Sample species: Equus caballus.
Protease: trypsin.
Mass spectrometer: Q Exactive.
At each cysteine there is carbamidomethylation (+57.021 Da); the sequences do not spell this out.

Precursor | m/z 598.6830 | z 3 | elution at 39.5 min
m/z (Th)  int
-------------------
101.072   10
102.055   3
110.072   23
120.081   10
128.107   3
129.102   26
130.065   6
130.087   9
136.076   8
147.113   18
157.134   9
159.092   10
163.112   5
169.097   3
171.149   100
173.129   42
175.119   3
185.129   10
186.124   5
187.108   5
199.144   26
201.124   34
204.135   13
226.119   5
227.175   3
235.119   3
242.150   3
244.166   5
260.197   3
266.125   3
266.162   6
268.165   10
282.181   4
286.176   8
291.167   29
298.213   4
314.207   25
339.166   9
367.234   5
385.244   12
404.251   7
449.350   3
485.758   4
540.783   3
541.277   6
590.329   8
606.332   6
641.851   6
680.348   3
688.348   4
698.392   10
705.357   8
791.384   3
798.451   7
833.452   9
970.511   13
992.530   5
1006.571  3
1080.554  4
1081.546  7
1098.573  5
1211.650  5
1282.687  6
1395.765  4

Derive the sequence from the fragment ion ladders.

The neutral mass is 1793.027 Da for the 3+ precursor at m/z 598.6830.

The y ladder begins at 19.018 (water plus a proton) and is read from the C-terminus:
y1 147.113: +128.095 = K
y2 204.135: +57.022 = G
y3 291.167: +87.032 = S
y4 404.251: +113.084 = L/I
y5 590.329: +186.078 = W
y6 705.357: +115.028 = D
y7 833.452: +128.095 = K
y8 970.511: +137.059 = H
y9 1098.573: +128.062 = Q
y10 1211.650: +113.077 = L/I
y11 1282.687: +71.037 = A
y12 1395.765: +113.078 = L/I
Step from the final y ion to the whole peptide (MH+): 398.27 = residues not identified by this step

b fragments, read from the N-terminus, starting with one proton (1.007):
b2 199.144: +198.137 = a mass that would fit V + V
b3 286.176: +87.032 = S

Joining the ladders at b 286.176 and y 1395.765: 113.10 = L/I

Sequence with mass gaps: [gap 198.137]SLLALQHKDWLSGK. Any L could be I.

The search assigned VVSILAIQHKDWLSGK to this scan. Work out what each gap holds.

The gap of 198.137 is VV, calculated 198.137.
Peptide mass: 1793.020 Da (calculated).

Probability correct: 99%
Ions assigned:
- 147.113: y1 +K
- 204.135: y2 +G
- 291.167: y3 +S
- 404.251: y4 +L
- 590.329: y5 +W
- 705.357: y6 +D
- 833.452: y7 +K
- 970.511: y8 +H
- 485.758: y8++
- 1098.573: y9 +Q
- 1211.650: y10 +I
- 606.332: y10++
- 1282.687: y11 +A
- 641.851: y11++
- 1395.765: y12 +L
- 698.392: y12++
- 798.451: y14++ +SI
- 199.144: b2 +VV
- 286.176: b3 +S
- 129.102: y1-H2O
- 130.087: y1-NH3
- 186.124: y2-H2O
- 187.108: y2-NH3
- 1080.554: y9-H2O
- 1081.546: y9-NH3
- 540.783: y9-H2O++
- 541.277: y9-NH3++
- 268.165: b3-H2O
- 171.149: a2
- 157.134: internal LA-CO
- 173.129: internal SI-CO
- 185.129: internal LA
- 201.124: internal SI
- 227.175: internal IL
- 242.150: internal IQ
- 266.125: internal QH
- 266.162: internal HK
- 298.213: internal ILA
- 314.207: internal SIL
- 385.244: internal SILA
- 101.072: immonium Q
- 110.072: immonium H
- 159.092: immonium W